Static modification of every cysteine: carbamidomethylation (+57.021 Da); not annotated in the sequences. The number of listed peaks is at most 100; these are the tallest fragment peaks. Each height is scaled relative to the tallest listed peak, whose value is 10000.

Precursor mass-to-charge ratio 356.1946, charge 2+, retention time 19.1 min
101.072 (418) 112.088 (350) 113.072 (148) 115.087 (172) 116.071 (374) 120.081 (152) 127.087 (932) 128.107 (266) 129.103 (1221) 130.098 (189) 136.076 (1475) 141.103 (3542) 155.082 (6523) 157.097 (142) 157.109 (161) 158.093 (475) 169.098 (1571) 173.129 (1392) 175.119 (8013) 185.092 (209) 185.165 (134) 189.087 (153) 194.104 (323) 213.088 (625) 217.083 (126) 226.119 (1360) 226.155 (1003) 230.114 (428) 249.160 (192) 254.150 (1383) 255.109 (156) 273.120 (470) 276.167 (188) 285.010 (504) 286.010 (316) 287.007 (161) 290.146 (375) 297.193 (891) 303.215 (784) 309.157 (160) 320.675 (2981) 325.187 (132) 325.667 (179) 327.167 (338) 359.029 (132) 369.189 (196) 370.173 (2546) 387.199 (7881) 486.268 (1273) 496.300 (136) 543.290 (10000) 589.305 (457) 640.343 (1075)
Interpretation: VS[-18.0106]GVPDR
Assignment confidence: 85%
Chemical formula: C30H50N10O10
Calculated monoisotopic mass: 710.3711 Da
Intensity explained: 66%
Observed mass: 710.375 Da
Matched peaks: 112.088: imm R-17 | 129.103: internal-GV-28 | 141.103: a2 | 157.097: internal-GV | 157.109: y1-18 | 158.093: y1-17 | 169.098: b2 | 175.119: y1 | 185.092: internal-PD-28 | 213.088: internal-PD | 226.119: b3 | 254.150: internal-GVP | 273.120: y2-17 | 290.146: y2 | 297.193: a4 | 325.187: b4 | 369.189: y3-18 | 370.173: y3-17 | 387.199: y3 | 486.268: y4 | 543.290: y5

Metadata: The origin of the sample is Equus caballus. Conditions of this sample: material: synovial fluid; extract: native (no depletion). The digesting enzyme was trypsin. Source instrument: Q Exactive.